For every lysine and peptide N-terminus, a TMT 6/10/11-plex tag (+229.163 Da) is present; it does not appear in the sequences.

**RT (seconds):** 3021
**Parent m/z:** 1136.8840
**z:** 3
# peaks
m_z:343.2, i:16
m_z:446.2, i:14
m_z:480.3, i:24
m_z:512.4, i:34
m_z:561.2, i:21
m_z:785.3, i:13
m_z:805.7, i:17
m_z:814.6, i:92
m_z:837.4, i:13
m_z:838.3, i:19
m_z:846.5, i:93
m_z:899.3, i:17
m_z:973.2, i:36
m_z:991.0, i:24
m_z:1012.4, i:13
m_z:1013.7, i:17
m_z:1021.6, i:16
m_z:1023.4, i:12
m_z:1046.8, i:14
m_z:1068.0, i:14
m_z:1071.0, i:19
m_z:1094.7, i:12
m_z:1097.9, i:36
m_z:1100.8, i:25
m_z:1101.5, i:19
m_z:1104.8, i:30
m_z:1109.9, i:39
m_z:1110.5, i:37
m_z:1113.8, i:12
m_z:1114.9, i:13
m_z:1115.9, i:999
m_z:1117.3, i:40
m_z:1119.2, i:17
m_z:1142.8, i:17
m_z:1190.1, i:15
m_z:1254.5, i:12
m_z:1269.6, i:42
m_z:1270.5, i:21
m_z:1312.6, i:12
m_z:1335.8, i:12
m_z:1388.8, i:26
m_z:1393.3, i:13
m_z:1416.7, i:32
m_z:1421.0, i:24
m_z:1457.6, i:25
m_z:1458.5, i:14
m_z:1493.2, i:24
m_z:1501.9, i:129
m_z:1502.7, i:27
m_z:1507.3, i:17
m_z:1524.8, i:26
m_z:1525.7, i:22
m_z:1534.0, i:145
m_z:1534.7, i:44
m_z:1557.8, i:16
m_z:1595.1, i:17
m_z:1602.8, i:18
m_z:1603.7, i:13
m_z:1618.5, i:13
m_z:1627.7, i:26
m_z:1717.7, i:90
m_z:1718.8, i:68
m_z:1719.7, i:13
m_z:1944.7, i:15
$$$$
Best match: LPESENLQEFWDNLIGGVDM[Oxidation]VTDDDRR, probability 99%
Elemental formula: C143[13C]4H227N38[15N]O52S; Bonds covered: 8 of 26; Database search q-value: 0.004; Protein's organism: Homo sapiens; Observed mass: 3407.630 Da; Residues the ladder does not order: P2-E3, S4-E9, W11-D12, N13-L14, I15-D19, M20-D23, D24-R27
Ion assignments: 512.4 y8^2+; 561.2 y4; 846.5 y15^2+; 973.2 b14^2+; 1269.6 b9; 1270.5 b9 13C; 1388.8 a10; 1416.7 b10; 1421.0 y24^2+; 1524.8 y26-H2O^2+; 1534.0 y26^2+; 1717.7 b12; 1718.8 b12 13C

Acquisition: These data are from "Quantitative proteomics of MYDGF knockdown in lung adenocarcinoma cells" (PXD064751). Taxonomy: Homo sapiens. The study examines which biological processes MYDGF regulates in lung cells, following its identification as a candidate regulator in EGFR wild-type lung adenocarcinoma. Cells from a normal lung fibroblast line, an EGFR wild-type and an EGFR-mutant adenocarcinoma line were treated with control or MYDGF siRNA and compared by TMT 6-plex proteomics. All six runs are strong cation exchange fractions of one pooled TMT mix. Proteolytic enzyme: trypsin. Data were collected with CID fragmentation on Orbitrap Fusion Lumos. Fragment m/z values are accurate only to about 0.5.